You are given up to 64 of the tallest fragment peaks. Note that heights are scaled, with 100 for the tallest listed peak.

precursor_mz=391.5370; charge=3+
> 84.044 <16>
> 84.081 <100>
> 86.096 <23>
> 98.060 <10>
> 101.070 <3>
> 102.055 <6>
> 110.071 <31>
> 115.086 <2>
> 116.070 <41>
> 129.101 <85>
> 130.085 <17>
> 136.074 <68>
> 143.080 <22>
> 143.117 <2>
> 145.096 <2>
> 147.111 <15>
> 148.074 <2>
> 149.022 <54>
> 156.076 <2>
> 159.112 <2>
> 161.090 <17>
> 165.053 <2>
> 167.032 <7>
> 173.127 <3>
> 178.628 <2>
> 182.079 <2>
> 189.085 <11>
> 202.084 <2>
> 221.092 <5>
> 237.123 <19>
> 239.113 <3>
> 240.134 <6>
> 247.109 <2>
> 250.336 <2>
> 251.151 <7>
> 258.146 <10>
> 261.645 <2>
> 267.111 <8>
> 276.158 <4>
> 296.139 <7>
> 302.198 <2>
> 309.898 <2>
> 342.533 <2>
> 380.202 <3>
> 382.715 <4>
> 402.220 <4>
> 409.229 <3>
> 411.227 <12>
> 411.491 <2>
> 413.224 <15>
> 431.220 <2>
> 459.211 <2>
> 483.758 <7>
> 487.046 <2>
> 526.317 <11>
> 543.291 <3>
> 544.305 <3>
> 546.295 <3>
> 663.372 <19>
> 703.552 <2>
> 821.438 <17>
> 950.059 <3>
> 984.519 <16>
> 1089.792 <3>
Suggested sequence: STYGTHIHEK (prob. 0.99)
Chemical formula: C51H77N15O17
Calculated monoisotopic mass: 1171.5622 Da
Precursor mass error: +23.0 ppm
Explained intensity: 58%
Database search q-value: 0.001
Protein match: Cleavage and polyadenylation specificity factor subunit 3 (CPSF3, Q9UKF6)
Location: 205-214
Protein's organism: Homo sapiens
Measured neutral mass: 1171.589 Da
Order not fixed by the main ion series: none
Identified fragments: 84.044 (immonium E-H2O) | 84.081 (immonium K-NH3) | 86.096 (immonium L/I) | 102.055 (immonium E) | 110.071 (immonium H) | 130.085 (y1-NH3) | 136.074 (immonium Y) | 147.111 (y1) | 161.090 (a2) | 189.085 (b2) | 258.146 (y2-H2O) | 276.158 (y2) | 296.139 (internal-GTH) | 380.202 (internal-IHE) | 382.715 (y6(2+)) | 402.220 (y7-H2O(2+)) | 409.229 (internal-GTHI) | 411.227 (y7(2+)) | 413.224 (y3) | 459.211 (internal-YGTH) | 483.758 (y8-H2O(2+)) | 526.317 (y4) | 543.291 (y9(2+)) | 663.372 (y5) | 821.438 (y7) | 984.519 (y8)

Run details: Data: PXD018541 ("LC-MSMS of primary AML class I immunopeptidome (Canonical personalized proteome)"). Sample: Homo sapiens. Sample details: material: leukemic blasts; clinical group: acute myeloid leukemia; extract: MHC class I peptides. These peptides were analyzed without prior protease digestion. The mass spectrometer used for acquisition was Q Exactive HF.